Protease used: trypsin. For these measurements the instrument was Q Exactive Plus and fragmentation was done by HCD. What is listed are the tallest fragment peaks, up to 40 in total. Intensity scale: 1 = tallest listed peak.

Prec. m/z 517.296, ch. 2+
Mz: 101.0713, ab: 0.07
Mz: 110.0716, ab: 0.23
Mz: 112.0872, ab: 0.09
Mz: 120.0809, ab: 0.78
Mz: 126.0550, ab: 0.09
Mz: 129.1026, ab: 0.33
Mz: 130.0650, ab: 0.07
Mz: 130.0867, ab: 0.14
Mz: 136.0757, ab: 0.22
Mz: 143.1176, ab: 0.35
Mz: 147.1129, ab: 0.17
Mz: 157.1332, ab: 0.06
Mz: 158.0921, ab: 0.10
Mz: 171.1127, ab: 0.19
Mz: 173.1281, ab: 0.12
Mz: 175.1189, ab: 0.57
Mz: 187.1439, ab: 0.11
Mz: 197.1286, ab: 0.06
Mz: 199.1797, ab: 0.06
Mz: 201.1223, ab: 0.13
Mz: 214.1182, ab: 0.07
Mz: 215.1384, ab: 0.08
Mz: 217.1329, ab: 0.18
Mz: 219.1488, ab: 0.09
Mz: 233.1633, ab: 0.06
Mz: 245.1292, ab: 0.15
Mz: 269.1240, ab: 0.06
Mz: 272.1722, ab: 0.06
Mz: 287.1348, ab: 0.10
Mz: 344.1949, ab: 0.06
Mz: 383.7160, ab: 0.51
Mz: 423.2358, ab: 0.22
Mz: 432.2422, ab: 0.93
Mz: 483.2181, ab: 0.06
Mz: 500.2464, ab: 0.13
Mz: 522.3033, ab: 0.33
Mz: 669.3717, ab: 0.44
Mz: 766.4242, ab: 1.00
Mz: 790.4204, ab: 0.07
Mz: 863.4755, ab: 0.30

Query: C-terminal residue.
R, that is, arginine.

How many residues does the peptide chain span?
It contains 9 residues.

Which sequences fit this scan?
AVPPFVFTR
Posterior probability: 0.99

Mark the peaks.
imm R-NH3 112.0872, imm F 120.0809, a2 143.1176, y1-NH3 158.0921, b2 171.1127, y1 175.1189, internal-VP 197.1286, internal-PF-CO 217.1329, internal-PF 245.1292, internal-PFV 344.1949, y6^2+ 383.7160, y3 423.2358, y7^2+ 432.2422, y4 522.3033, y5 669.3717, y6 766.4242, y7 863.4755

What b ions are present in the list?
b2.